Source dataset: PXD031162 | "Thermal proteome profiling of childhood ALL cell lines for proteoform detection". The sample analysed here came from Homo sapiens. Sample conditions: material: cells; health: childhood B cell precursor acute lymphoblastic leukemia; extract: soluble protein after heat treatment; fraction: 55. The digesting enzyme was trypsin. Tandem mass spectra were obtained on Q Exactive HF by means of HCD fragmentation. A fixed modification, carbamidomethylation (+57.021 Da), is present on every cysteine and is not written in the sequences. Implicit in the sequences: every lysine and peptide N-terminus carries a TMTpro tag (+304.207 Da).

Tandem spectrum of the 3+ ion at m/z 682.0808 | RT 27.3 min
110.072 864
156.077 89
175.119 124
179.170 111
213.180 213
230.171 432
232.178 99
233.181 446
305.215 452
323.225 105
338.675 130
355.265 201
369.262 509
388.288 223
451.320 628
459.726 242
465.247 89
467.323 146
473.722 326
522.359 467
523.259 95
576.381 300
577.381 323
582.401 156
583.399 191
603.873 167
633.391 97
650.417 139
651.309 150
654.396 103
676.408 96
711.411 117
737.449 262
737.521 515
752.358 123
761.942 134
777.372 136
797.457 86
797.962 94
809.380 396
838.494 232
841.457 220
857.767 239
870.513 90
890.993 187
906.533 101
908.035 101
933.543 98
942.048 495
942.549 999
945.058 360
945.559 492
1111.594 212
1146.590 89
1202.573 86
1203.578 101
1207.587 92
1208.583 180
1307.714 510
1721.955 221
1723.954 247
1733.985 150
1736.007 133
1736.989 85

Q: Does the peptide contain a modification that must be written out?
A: No, there is none to report.

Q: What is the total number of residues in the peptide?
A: 11 residues.

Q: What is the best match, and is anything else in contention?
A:
#1 KPVGSETSQAK (very high)

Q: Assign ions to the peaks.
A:
ion	m/z
tag ion	305.215
b1++	369.262
y1+	451.320
b3++	467.323
y2+	522.359
b6++	603.873
y3-NH3+	633.391
y3+	650.417
b7++	654.396
parent-NH3+++	676.408
y4+	737.449
b1+	737.521
b9++	761.942
b10++	797.457
b10++ 13C	797.962
y5+	838.494
y8+	1111.594
y10+	1307.714

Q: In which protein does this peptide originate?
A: Coiled-coil domain-containing protein 66 (CCDC66, A2RUB6), residues 71 to 81.

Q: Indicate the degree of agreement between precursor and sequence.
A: From the calculated m/z, 682.0788, an error of +2.9 ppm follows.

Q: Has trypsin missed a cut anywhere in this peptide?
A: There are none.

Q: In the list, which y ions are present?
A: y1, y2, y3, y4, y5, y8 and y10.